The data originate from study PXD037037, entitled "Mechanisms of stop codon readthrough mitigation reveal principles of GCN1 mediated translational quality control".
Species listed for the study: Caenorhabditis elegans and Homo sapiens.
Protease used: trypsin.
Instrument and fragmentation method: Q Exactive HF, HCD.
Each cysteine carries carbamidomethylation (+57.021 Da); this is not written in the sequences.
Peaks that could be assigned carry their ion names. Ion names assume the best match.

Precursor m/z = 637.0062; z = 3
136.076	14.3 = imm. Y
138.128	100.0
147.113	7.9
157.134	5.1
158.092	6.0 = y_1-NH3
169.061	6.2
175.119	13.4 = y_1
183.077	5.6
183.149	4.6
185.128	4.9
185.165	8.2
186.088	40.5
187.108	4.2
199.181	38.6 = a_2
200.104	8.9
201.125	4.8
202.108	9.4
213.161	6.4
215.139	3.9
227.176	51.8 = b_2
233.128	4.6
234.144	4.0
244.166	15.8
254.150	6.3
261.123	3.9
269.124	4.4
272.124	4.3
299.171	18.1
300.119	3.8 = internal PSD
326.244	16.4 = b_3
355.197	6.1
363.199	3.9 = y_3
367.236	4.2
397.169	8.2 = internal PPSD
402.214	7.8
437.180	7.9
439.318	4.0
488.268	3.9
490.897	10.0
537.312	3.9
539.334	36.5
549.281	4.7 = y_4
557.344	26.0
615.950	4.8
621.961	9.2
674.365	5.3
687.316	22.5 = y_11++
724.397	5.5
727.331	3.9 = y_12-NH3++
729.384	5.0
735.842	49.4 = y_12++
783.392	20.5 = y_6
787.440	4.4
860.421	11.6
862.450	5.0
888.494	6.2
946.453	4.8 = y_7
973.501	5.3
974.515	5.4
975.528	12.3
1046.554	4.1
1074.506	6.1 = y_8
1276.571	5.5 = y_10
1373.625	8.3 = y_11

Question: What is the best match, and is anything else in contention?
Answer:
* IIVLPPSDQYPHWTSR (0.99)

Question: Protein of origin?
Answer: Protein linkin (lnkn-1, P30639, Caenorhabditis elegans), residues 530 to 545.

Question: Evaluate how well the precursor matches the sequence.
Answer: From the calculated m/z, 637.0037, an error of +3.9 ppm follows.

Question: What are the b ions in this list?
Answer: b2 and b3.